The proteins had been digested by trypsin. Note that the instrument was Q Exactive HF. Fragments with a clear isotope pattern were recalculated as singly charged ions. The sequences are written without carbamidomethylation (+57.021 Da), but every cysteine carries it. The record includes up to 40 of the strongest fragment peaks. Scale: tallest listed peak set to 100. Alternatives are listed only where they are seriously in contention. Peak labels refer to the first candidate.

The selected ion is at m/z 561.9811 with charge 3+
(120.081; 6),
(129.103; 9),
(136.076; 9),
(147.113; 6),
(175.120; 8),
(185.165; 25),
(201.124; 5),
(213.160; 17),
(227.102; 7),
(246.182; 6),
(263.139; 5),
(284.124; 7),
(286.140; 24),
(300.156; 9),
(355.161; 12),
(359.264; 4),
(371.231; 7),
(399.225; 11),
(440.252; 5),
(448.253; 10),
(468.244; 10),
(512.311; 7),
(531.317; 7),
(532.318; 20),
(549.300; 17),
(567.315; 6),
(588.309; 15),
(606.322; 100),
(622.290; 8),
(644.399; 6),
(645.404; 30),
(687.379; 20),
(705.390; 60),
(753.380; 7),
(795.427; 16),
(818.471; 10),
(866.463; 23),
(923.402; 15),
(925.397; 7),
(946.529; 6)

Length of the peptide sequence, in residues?
The peptide is 17 residues long.

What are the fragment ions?
175.120 = y1, 185.165 = a2, 213.160 = b2, 227.102 = PE internal, 284.124 = PEG internal, 300.156 = LAD internal, 355.161 = PEGA internal, 371.231 = a4, 399.225 = b4, 448.253 = y4, 468.244 = PEGAI internal, 512.311 = b5, 549.300 = y5, 567.315 = PEGAIV internal, 588.309 = y6-H2O, 606.322 = y6, 687.379 = y7-H2O, 705.390 = y7, 795.427 = b8, 818.471 = y8, 866.463 = b9, 946.529 = y10

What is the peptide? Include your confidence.
VLADLPEGAIVGTSSVR (very high, 99%)

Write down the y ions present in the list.
y1, y4, y5, y6, y7, y8 and y10.

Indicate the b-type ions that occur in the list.
b2, b4, b5, b8 and b9.